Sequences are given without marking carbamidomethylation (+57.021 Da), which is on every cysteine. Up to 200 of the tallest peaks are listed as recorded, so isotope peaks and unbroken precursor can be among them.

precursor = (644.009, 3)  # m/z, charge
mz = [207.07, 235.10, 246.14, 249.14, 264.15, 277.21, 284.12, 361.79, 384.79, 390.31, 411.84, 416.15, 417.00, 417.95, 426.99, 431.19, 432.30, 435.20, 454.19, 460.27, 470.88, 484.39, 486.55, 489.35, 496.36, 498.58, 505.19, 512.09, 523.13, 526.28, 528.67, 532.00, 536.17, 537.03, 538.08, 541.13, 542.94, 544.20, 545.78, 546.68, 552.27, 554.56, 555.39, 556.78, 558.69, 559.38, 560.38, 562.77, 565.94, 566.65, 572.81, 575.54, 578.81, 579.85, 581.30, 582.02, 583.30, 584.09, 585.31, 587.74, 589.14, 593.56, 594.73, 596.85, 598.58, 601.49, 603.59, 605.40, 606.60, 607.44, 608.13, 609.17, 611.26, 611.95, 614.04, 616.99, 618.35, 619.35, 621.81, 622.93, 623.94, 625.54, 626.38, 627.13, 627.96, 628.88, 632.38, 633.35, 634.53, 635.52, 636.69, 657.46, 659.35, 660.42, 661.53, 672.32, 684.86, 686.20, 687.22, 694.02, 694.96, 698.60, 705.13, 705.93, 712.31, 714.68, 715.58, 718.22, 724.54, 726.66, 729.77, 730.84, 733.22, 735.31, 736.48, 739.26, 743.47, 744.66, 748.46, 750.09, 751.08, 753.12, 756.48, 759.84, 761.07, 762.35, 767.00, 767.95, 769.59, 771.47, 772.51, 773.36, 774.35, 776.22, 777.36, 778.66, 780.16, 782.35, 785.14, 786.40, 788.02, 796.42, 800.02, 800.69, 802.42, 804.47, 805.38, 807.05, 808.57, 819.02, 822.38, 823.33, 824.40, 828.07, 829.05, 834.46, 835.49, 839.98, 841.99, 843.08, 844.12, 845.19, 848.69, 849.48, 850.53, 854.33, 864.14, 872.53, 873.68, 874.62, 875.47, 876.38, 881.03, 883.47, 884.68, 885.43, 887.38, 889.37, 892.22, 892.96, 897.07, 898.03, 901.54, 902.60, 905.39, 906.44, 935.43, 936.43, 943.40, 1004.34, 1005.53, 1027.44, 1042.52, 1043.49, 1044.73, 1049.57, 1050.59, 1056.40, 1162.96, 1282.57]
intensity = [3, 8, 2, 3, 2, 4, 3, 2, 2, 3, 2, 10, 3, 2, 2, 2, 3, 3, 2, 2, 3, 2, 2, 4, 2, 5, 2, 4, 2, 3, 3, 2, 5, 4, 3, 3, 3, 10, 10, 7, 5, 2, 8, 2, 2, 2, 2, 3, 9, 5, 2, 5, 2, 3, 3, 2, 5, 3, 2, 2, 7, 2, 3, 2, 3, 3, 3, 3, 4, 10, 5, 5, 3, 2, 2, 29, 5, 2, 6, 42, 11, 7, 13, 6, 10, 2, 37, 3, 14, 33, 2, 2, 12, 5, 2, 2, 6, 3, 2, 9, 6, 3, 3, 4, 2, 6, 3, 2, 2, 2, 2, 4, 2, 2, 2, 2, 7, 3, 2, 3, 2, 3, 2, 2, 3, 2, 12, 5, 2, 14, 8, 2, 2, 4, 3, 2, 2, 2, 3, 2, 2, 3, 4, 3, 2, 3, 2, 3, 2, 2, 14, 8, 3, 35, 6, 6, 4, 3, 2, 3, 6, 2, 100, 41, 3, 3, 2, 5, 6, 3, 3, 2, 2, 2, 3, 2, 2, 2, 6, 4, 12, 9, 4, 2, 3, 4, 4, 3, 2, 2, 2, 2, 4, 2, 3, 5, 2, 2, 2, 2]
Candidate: M(+15.99)SPLVSHLNLYDIANVK (99%)
Mods: oxidation on M1
Calculated monoisotopic mass: 1929.0030 Da
Share of listed intensity explained: 19%
From protein: malate dehydrogenase (KP509_28G059400, A0A8T2REE3)
Protein positions: 110-126
Species: Ceratopteris richardii
Order not shown by the fragments: M1-S2, P3-L8, D12-N15, V16-K17
Ions assigned:
848.69 y15(2+)
822.38 y7
659.35 y6
545.78 b10-H2O(2+)
544.20 y5 or b5
694.02 y12(2+) or b12(2+)
565.94 y15(3+)
823.33 y7+i
235.10 b2
1049.57 y9
660.42 y6+i
935.43 y8
1050.59 y9+i
246.14 y2

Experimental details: Sample organism: Ceratopteris richardii. Experimental condition: run type: fraction series; material: frond extract; extract: native extract, size exclusion chromatography. The protein sample was treated with trypsin for digestion. Analysis was carried out on Orbitrap Fusion. Fragment m/z values are accurate only to about 0.5.